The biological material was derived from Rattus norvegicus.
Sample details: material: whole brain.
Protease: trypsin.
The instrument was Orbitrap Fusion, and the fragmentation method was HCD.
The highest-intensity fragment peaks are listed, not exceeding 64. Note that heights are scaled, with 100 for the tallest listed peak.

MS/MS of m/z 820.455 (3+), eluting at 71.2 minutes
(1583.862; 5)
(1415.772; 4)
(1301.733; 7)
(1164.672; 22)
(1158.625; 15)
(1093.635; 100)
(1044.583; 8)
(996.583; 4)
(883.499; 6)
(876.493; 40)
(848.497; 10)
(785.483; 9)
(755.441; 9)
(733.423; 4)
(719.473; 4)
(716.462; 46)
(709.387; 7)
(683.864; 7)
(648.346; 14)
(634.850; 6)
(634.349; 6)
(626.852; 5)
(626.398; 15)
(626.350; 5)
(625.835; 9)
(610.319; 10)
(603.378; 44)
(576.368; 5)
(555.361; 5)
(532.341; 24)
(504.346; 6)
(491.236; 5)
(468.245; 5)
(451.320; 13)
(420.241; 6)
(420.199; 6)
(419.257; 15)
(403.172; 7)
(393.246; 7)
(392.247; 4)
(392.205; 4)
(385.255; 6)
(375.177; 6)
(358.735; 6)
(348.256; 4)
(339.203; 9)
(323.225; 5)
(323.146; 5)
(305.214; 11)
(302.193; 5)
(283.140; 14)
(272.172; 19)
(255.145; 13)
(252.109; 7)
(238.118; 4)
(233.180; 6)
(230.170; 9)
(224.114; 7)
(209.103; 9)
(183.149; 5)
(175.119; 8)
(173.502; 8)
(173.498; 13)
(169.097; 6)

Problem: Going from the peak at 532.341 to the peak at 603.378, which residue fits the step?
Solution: Delta = 71.037; match: alanine (A) (residue mass 71.037).

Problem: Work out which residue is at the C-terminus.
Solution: Arginine, R.

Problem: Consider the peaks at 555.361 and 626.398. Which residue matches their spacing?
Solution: Taking the difference yields 71.037, in agreement with alanine (A), residue mass 71.037.

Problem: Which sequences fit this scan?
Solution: [+304.2071]-NLALC[+57.0215]PANHAPLQEAAVIPR 99%

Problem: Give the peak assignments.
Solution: 175.119 is y1; 272.172 is y2; 385.255 is y3; 555.361 is y5; 626.398 is y6; 755.441 is y7; 883.499 is y8; 996.583 is y9; 1093.635 is y10; 1164.672 is y11; 1301.733 is y12; 1415.772 is y13; 1583.862 is y15; 419.257 is b1; 532.341 is b2; 603.378 is b3; 716.462 is b4; 876.493 is b5; 1044.583 is b7; 1158.625 is b8; 648.346 is b9 2+; 683.864 is b10 2+; 255.145 is y2-NH3; 504.346 is a2; 848.497 is a5; 169.097 is internal PA; 209.103 is internal HA; 224.114 is internal NH-CO; 252.109 is internal NH; 283.140 is internal PAN; 323.146 is internal ANH; 339.203 is internal PLQ; 420.199 is internal PANH; 468.245 is internal PLQE; 491.236 is internal PANHA; 610.319 is internal PLQEAA; 305.214 is whole tag

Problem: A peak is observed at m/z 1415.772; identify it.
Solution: m/z 1415.772, ion y13, the last 13 residues (NHAPLQEAAVIPR), charge 1+.

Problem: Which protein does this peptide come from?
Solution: Junction plakoglobin (Jup, Q6P0K8), residues 507 to 526.

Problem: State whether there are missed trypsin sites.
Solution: No missed sites.

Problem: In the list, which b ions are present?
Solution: b1, b2, b3, b4, b5, b7, b8, b9 and b10.